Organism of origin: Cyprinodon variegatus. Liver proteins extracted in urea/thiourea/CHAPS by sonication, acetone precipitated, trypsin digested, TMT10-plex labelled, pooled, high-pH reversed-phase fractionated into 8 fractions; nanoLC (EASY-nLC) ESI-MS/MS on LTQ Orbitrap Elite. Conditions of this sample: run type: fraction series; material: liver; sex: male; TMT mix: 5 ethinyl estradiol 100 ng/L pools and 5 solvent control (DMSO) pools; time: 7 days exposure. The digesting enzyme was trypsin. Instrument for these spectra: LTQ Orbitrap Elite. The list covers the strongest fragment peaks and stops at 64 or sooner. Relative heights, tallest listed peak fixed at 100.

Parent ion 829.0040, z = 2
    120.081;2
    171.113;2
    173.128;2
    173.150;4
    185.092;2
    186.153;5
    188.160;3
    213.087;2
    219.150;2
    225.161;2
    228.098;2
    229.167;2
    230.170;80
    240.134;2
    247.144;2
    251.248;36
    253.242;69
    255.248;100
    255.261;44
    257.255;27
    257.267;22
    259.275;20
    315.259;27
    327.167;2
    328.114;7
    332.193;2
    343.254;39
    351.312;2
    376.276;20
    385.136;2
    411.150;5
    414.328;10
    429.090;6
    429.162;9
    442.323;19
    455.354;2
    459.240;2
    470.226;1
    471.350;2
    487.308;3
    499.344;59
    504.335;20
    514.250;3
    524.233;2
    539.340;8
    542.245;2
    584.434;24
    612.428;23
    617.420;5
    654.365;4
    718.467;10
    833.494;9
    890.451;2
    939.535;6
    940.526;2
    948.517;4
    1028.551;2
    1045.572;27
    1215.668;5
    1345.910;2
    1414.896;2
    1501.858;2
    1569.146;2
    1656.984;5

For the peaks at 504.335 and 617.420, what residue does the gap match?
The spacing of 113.085 matches leucine or isoleucine (L/I), whose residue mass is 113.084.

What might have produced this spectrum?
(tmt)-LVGIPDDTIQK(tmt) (near certain, 99%)

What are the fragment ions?
230.170 cleaved tag; 315.259 a1; 328.114 internal-PDD; 343.254 b1; 376.276 y1; 414.328 a2; 429.162 internal-PDDT; 442.323 b2; 471.350 a3; 487.308 y2-NH3; 499.344 b3; 504.335 y2; 542.245 internal-PDDTI; 584.434 a4; 612.428 b4; 617.420 y3; 718.467 y4; 833.494 y5; 939.535 b7; 948.517 y6; 1028.551 y7-NH3; 1045.572 y7; 1215.668 y9; 1656.984 parent

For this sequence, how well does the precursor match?
theoretical_mz=829.0005; error=+4.3 ppm.